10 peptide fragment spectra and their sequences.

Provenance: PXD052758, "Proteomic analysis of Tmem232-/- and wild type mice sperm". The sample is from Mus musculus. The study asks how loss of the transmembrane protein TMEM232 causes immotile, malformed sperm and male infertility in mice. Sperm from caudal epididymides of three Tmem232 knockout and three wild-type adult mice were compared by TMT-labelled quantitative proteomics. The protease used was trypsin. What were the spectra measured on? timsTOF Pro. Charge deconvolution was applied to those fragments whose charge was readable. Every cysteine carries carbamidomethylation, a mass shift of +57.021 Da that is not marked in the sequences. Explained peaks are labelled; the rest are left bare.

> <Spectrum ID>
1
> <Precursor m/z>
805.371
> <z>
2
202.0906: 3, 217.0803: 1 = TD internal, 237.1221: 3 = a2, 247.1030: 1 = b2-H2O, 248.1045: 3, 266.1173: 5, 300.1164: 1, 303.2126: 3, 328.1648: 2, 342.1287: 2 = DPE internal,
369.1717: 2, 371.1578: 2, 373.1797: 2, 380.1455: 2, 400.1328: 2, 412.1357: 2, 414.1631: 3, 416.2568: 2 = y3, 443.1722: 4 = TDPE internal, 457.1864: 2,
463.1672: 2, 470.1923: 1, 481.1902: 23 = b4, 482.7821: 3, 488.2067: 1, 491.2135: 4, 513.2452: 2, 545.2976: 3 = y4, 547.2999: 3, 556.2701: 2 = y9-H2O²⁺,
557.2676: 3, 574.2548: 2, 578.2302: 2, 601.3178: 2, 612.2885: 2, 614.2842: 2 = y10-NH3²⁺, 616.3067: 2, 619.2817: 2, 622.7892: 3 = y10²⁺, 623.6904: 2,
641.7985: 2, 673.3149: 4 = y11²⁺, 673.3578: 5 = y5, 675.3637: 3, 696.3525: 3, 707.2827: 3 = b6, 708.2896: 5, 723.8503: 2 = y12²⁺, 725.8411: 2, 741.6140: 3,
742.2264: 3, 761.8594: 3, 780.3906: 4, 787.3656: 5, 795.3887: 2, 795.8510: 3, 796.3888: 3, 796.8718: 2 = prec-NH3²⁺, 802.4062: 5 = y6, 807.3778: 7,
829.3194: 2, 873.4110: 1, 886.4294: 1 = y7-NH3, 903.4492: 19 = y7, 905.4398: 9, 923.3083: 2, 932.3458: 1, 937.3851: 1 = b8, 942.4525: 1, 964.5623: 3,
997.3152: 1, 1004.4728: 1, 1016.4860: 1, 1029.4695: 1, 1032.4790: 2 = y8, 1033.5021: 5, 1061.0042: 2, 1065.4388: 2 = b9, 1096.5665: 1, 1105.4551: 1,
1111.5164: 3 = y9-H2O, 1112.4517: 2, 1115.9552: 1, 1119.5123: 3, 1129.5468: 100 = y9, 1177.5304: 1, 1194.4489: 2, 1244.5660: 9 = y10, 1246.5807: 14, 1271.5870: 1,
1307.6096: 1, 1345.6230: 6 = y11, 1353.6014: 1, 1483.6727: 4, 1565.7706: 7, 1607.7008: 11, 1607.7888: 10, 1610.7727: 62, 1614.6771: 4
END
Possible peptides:
1. YTTDPETEQELQR 99%
Elemental formula: C67H104N18O28; Bonds covered: 10 of 12; Species: Mus musculus; Neutral mass: 1608.727 Da

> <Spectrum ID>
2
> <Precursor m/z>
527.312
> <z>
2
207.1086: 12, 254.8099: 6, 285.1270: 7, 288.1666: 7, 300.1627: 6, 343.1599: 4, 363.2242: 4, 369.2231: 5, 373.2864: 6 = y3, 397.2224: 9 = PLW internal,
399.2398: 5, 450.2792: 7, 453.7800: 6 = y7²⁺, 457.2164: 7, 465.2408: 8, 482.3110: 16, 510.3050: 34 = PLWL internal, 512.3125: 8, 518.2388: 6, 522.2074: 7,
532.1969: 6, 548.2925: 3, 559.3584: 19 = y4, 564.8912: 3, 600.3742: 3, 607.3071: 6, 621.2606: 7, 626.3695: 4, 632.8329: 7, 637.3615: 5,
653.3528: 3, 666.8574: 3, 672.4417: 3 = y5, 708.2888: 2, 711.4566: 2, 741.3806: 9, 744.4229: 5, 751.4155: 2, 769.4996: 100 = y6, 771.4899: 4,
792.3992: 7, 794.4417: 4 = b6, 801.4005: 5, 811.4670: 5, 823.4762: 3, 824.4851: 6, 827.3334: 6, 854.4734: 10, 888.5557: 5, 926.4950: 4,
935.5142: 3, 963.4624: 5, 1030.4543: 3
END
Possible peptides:
1. FHPLWLIK 99%
Elemental formula: C55H80N12O9; Bonds covered: 6 of 7; Species: Mus musculus; Neutral mass: 1052.609 Da

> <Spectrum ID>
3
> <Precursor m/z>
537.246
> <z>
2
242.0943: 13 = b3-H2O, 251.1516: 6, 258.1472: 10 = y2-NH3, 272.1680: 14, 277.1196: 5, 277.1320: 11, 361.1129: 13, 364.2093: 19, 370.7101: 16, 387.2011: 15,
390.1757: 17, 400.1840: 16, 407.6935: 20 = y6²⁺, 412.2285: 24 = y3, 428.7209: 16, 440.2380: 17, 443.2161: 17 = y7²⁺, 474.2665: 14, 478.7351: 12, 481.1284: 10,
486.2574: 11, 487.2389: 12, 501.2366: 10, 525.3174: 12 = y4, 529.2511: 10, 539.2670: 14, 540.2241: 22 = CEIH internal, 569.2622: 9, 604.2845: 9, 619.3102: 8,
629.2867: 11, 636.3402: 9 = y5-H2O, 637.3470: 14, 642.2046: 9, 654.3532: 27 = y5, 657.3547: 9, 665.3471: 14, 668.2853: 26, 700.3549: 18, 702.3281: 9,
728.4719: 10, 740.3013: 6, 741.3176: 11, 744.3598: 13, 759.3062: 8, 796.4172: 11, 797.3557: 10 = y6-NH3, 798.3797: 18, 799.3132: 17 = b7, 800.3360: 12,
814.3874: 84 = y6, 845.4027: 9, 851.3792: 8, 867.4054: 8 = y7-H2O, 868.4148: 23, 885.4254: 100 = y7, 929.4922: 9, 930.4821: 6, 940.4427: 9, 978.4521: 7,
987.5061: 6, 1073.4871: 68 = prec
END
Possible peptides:
1. GMACEIHQK 99%
Elemental formula: C43H72N14O14S2; Bonds covered: 6 of 8; Species: Mus musculus; Neutral mass: 1072.477 Da

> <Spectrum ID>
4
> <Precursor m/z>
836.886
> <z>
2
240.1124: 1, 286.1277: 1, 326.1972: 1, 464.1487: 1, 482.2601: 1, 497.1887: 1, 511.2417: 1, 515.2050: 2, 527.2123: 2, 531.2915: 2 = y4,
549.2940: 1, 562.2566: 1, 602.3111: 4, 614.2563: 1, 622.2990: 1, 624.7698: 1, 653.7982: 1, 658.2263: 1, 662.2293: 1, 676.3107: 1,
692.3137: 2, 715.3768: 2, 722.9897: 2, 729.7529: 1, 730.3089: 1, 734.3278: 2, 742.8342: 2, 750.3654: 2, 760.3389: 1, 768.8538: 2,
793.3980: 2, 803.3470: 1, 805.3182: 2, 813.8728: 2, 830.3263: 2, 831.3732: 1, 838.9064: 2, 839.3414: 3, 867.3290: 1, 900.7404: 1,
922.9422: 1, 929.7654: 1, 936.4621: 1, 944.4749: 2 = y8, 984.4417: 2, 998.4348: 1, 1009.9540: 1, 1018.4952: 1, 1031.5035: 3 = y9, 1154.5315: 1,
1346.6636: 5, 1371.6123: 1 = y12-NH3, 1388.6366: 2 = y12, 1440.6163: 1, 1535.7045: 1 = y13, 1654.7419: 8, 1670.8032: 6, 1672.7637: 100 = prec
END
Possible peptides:
1. HFNDQSENVAEINR 90%
Elemental formula: C69H105N23O26; Bonds covered: 5 of 13; Species: Mus musculus; Neutral mass: 1671.757 Da

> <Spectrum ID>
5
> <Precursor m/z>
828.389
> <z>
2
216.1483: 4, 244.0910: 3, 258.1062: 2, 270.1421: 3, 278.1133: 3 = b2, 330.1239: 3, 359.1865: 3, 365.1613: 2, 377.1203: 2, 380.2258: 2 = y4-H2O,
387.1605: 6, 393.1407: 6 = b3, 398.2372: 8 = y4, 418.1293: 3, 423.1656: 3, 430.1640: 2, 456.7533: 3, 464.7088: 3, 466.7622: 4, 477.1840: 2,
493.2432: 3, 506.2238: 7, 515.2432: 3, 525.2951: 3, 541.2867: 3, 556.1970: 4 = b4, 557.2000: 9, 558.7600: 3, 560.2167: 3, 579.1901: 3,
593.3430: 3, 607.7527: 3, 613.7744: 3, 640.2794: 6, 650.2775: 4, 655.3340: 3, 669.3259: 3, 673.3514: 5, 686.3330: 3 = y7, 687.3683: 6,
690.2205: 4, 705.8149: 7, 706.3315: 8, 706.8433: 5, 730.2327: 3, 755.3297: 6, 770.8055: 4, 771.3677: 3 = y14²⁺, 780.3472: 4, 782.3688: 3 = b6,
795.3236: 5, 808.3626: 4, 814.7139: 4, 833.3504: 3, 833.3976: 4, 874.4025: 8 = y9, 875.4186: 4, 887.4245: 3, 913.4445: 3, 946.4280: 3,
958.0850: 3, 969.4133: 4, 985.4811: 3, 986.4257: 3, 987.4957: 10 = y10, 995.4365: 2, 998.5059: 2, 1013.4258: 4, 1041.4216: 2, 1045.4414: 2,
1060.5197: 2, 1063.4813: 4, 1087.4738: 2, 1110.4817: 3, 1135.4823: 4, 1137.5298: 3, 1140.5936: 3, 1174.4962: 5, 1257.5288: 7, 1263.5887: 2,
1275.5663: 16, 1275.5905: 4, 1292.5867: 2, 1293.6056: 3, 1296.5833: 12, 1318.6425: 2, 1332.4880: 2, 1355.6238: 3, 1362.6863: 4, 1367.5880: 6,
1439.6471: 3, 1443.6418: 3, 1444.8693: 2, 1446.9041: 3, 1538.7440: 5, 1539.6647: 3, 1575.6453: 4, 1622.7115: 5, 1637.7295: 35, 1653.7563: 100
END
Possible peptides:
1. NYDYILSTGCAPPGK 90%
Elemental formula: C73H110N18O24S; Bonds covered: 8 of 14; Species: Mus musculus; Neutral mass: 1654.763 Da

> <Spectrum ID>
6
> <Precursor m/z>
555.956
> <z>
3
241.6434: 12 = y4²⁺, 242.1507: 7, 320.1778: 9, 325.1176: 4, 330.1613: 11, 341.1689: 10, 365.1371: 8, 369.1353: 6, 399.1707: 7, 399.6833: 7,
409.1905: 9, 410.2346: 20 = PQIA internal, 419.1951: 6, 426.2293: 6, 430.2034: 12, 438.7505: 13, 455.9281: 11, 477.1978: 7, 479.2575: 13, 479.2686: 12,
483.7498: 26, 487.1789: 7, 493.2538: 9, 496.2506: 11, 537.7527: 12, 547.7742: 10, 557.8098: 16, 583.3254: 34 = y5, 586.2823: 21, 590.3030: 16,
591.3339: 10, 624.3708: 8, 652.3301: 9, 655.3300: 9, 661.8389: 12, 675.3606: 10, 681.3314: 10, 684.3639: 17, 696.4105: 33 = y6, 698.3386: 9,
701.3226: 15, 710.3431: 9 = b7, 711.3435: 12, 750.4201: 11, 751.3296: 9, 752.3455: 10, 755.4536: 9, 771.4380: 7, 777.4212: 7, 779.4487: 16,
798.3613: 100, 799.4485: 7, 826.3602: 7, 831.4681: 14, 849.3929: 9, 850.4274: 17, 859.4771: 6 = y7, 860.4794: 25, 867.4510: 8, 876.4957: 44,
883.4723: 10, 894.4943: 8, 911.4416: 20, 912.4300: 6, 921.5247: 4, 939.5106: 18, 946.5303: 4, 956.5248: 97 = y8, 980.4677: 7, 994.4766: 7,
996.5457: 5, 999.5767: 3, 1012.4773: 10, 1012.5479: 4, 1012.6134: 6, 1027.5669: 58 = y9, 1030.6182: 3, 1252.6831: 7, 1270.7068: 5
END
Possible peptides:
1. ANDPQIAPYLTHGLR 90%
Elemental formula: C74H116N22O22; Bonds covered: 6 of 14; Species: Mus musculus; Neutral mass: 1664.846 Da

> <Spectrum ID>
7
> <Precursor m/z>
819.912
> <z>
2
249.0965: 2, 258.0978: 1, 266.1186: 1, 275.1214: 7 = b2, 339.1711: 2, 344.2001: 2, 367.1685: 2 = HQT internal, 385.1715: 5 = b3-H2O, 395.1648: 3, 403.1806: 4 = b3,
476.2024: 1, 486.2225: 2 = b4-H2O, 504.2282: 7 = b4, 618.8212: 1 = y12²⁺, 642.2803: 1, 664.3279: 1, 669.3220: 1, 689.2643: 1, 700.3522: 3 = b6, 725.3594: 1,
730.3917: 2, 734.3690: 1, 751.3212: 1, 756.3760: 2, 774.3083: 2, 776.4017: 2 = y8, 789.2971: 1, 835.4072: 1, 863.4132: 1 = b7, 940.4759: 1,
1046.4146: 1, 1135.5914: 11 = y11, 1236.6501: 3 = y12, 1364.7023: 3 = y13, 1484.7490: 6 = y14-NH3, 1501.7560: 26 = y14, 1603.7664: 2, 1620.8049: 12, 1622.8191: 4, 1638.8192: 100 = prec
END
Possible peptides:
1. HHQTPVYLGATAGMR 90%
Elemental formula: C71H111N23O20S; Bonds covered: 6 of 14; Species: Mus musculus; Neutral mass: 1637.809 Da

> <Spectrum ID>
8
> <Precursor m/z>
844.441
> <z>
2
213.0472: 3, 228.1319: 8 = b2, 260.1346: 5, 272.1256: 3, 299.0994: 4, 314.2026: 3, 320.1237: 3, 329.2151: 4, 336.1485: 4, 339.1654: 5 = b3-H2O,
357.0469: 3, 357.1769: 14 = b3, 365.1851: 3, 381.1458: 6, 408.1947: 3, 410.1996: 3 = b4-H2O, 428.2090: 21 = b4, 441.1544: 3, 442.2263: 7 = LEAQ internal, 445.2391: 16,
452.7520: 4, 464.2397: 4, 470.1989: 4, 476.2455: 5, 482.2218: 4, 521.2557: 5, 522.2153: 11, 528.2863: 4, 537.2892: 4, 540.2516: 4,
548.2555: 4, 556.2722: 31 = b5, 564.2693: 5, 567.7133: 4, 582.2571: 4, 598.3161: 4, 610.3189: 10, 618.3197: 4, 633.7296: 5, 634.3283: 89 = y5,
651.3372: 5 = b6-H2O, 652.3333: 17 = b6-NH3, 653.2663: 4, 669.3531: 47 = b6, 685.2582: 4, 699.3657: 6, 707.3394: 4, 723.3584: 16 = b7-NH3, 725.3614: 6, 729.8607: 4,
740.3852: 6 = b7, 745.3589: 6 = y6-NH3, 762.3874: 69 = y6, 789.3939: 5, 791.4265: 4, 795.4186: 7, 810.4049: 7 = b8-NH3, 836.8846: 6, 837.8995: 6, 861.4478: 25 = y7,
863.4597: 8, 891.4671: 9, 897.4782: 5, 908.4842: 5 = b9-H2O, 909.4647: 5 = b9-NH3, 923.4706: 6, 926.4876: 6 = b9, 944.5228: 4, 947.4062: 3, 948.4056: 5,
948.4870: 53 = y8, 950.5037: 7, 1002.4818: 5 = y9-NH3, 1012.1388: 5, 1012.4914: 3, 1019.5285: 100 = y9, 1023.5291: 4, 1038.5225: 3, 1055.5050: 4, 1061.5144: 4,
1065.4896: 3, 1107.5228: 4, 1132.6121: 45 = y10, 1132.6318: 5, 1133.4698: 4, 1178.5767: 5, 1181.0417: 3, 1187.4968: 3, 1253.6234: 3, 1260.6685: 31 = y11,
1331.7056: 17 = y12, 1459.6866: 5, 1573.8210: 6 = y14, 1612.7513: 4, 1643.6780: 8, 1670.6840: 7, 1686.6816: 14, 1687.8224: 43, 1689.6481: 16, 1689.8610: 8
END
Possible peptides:
1. NLEAQIASVQPAYQR 99%
Elemental formula: C73H118N22O24; Bonds covered: 10 of 14; Species: Mus musculus; Neutral mass: 1686.867 Da

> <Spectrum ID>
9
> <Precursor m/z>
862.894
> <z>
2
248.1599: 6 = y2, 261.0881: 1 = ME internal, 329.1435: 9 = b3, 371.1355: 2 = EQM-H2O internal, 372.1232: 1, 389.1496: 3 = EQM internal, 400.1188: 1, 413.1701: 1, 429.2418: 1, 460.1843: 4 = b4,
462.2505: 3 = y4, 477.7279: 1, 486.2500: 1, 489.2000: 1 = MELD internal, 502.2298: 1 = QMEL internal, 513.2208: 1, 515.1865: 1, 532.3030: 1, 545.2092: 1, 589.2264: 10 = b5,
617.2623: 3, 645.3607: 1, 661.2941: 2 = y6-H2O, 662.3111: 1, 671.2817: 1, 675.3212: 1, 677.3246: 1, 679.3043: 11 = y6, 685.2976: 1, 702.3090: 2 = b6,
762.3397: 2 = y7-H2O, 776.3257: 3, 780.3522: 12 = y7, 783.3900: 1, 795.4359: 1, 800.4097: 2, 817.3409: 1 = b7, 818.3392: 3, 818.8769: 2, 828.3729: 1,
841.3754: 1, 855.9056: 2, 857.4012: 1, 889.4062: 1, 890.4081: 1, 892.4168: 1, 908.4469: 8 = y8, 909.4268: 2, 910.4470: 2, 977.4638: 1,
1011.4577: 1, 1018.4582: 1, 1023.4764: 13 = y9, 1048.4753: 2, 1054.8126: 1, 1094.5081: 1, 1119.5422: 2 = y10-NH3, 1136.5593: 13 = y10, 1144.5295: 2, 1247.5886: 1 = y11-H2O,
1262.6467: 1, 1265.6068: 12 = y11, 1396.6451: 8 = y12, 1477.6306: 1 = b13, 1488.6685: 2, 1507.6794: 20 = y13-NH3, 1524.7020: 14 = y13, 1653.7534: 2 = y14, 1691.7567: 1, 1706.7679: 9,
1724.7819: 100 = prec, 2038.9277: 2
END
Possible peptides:
1. AEQMELDKTGCVDTK 99%
Elemental formula: C69H117N19O28S2; Bonds covered: 11 of 14; Species: Mus musculus; Neutral mass: 1723.773 Da

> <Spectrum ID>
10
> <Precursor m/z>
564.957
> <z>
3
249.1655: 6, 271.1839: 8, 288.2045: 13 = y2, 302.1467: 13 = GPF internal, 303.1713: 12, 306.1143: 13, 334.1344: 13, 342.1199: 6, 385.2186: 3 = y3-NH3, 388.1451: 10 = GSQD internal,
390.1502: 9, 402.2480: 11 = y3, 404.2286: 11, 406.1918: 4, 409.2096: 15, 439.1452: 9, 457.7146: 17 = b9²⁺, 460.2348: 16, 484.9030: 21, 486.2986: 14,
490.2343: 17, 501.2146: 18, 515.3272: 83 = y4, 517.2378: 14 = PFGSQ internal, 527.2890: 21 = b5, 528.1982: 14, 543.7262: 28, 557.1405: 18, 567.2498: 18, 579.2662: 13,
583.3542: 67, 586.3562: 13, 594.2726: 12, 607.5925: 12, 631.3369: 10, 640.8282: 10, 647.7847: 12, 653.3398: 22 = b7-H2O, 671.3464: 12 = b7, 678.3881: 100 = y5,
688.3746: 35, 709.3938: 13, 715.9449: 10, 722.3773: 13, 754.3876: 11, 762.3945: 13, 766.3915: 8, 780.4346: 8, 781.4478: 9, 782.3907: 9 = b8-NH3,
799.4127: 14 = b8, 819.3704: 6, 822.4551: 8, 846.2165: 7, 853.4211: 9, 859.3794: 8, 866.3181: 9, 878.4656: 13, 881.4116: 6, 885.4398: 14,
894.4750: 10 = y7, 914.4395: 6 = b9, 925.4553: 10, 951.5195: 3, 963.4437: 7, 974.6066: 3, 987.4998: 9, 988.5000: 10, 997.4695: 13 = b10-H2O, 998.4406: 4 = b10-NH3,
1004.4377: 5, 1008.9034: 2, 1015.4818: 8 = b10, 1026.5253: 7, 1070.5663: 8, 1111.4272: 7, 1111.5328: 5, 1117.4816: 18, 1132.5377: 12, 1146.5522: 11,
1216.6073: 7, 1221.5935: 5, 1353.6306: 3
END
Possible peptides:
1. KPGPFGSQDTYINIR 99%
Elemental formula: C76H117N21O23; Bonds covered: 8 of 14; Species: Mus musculus; Neutral mass: 1691.849 Da